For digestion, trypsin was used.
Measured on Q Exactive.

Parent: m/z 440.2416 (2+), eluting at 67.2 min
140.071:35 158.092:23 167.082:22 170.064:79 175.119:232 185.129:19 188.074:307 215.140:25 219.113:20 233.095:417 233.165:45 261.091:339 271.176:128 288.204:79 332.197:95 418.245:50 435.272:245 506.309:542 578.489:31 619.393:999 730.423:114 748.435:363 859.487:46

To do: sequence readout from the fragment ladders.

The 2+ precursor ion, m/z 440.2416, has neutral mass 878.469 Da.

Reading the y ions from the C-terminus, with water plus a proton (19.018) as the start:
y1 175.119: +156.101 = R
y2 288.204: +113.085 = L/I
y3 435.272: +147.068 = F
y4 506.309: +71.037 = A
y5 619.393: +113.084 = L/I
y6 748.435: +129.042 = E
From: last y ion; to: whole peptide (MH+); difference: 131.04 = M

Answer: the peptide is MELAFLR, with calculated mass 878.468 Da. The masses do not tell L from I, so that choice is not read from the ladders.

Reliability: firm, 99%
Ions assigned: 619.393 -> y(5) | 506.309 -> y(4) | 233.095 -> a(2) | 748.435 -> y(6) | 261.091 -> b(2) | 435.272 -> y(3) | 175.119 -> y(1) | 271.176 -> y(2)-NH3 | 730.423 -> y(6)-H2O | 332.197 -> int LAF | 288.204 -> y(2) | 418.245 -> y(3)-NH3 | 158.092 -> y(1)-NH3 | 219.113 -> int AF | 185.129 -> int LA